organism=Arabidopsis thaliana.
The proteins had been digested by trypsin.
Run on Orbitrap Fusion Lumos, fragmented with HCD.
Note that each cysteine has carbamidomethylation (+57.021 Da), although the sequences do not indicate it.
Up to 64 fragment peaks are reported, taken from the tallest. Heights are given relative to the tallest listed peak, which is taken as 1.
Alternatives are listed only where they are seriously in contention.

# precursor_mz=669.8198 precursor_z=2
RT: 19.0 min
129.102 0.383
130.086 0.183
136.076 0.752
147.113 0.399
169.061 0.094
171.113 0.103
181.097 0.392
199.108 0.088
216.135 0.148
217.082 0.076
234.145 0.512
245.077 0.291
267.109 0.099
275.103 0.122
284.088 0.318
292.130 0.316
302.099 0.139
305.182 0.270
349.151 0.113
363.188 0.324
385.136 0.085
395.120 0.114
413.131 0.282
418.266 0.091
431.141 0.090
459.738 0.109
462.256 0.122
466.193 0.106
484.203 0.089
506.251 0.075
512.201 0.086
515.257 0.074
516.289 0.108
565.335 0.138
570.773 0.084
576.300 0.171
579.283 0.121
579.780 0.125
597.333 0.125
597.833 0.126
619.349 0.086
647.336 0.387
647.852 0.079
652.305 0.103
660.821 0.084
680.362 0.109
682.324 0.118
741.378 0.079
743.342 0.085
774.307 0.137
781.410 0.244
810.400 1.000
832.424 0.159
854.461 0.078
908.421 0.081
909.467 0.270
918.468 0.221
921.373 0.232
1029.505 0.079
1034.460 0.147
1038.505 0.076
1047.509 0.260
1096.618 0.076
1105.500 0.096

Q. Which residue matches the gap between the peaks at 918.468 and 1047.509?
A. They sit 129.041 apart, and that matches glutamate (E) (residue mass 129.043).

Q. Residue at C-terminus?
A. The residue is lysine (K).

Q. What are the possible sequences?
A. YQEHTDFLASK (confidence 99%)

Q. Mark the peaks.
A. 147.113 y1, 234.145 y2, 305.182 y3, 418.266 y4, 565.335 y5, 680.362 y6, 781.410 y7, 918.468 y8, 459.738 y8 2+, 1047.509 y9, 292.130 b2, 774.307 b6, 921.373 b7, 1034.460 b8, 1105.500 b9, 129.102 y1-H2O, 130.086 y1-NH3, 216.135 y2-H2O, 1029.505 y9-H2O, 515.257 y9-H2O 2+, 579.283 y10-H2O 2+, 579.780 y10-NH3 2+, 275.103 b2-NH3, 660.821 precursor-H2O 2+, 217.082 internal-TD, 267.109 internal-EH, 136.076 imm Y

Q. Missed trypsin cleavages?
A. It has none.

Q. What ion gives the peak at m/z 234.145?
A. The signal at m/z 234.145 corresponds to y2, namely the last 2 residues (SK), charge 1+.